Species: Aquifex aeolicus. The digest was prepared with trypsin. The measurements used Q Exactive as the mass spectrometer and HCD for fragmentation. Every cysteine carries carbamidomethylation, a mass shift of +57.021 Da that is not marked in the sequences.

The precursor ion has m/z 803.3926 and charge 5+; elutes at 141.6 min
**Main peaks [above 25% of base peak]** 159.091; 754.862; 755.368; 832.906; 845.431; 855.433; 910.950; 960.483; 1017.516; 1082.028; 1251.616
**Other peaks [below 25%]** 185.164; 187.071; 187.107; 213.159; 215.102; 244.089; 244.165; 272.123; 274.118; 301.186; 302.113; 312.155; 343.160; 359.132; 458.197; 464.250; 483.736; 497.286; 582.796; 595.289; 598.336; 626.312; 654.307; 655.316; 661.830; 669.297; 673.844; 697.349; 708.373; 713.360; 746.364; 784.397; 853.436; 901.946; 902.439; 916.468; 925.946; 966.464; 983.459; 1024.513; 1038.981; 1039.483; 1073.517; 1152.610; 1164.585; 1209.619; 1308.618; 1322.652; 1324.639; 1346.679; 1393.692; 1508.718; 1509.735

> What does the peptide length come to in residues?
Its length is 37 residues.

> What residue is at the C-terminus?
Lysine, symbol K.

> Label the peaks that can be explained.
159.091 W immonium; 185.164 a2; 187.071 int DA; 187.107 int VD-CO; 213.159 b2; 215.102 int VD; 244.165 y2; 272.123 int GVD; 274.118 int DW-CO; 301.186 y3; 302.113 int DW; 312.155 int PVD; 343.160 int DVQ; 359.132 int DWG; 464.250 y4; 497.286 b4; 582.796 y10²⁺; 595.289 y5; 598.336 b5; 626.312 y11²⁺; 654.307 int PVDVQD; 655.316 int PSLGHY; 661.830 y12²⁺; 673.844 b13²⁺; 697.349 y13²⁺; 708.373 y6; 713.360 b6; 746.364 b14-H2O²⁺; 754.862 y14²⁺; 755.368 y14²⁺+i; 784.397 b7; 832.906 y16²⁺; 845.431 y7; 853.436 b16²⁺; 855.433 b8; 901.946 b17-H2O²⁺; 910.950 b17²⁺; 916.468 y8; 925.946 y17²⁺; 960.483 b18²⁺; 983.459 y18²⁺; 1017.516 y9; 1024.513 b19²⁺; 1038.981 y19-NH3²⁺; 1039.483 y19-NH3²⁺+i; 1073.517 b20-NH3²⁺; 1082.028 b20²⁺; 1152.610 b11; 1164.585 y10; 1209.619 b12; 1251.616 y11; 1322.652 y12; 1346.679 b13; 1393.692 y13; 1508.718 y14; 1509.735 b14

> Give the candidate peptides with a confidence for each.
1. VIFHTDAAPSLGHYPVDVQDWGVDAASFTAHLMYGPK (99%)